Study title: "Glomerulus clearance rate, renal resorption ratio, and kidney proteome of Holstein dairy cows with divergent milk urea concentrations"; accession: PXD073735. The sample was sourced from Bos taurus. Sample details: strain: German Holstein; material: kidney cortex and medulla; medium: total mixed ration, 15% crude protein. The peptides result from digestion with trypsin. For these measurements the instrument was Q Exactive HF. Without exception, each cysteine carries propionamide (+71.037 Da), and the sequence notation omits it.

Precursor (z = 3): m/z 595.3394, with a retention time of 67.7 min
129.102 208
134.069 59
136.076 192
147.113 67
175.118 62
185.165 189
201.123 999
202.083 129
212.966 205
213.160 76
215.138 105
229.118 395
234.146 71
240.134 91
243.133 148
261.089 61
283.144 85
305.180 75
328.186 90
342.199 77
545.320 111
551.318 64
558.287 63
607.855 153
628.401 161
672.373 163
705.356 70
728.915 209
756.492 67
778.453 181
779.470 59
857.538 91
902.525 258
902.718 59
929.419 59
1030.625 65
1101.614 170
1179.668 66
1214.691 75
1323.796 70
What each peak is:
mz,ion
129.102,y1-H2O+
147.113,y1+
185.165,IV-CO internal
201.123,a2+
213.160,IV internal
215.138,IE-CO internal
229.118,b2+
234.146,y2+
243.133,IE internal
305.180,y3+
328.186,b3+
342.199,VIE internal
551.318,y10++
607.855,y11++
628.401,y6+
672.373,y12++
728.915,y13++
756.492,y7+
778.453,y14++
857.538,y8+
1101.614,y10+
1214.691,y11+
Match: DIVIEIEDTKPLLASK
Posterior probability: 99%
Close rivals: none close
Precursor error: -0.8 ppm; Backbone bonds with an ion: 11 of 15; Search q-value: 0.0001; Species: Bos taurus; Residues whose order the peaks leave open: D1-I2, E7-D8, P11-L13